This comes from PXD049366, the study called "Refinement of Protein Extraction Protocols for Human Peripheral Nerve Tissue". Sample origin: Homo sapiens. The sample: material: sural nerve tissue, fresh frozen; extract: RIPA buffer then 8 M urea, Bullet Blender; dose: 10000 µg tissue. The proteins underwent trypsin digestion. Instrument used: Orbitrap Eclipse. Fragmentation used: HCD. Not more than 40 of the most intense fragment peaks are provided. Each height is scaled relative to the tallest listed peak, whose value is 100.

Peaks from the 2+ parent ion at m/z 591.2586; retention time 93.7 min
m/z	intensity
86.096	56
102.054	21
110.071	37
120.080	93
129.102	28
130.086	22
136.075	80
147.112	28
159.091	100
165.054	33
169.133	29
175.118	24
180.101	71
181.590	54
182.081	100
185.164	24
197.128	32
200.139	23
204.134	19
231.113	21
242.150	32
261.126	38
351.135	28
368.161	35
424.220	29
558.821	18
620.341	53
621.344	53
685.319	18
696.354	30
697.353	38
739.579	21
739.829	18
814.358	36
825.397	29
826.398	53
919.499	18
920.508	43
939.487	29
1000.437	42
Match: NLQEAEEWY
Estimated confidence: about even
Other candidates: -
Observed mass: 1180.503 Da
Ions assigned: L/I immonium = 86.096, E immonium = 102.054, Y immonium = 136.075, W immonium = 159.091, y1 = 182.081, a2 = 200.139, y2 = 368.161, b6 = 685.319, b7 = 814.358, b8 = 1000.437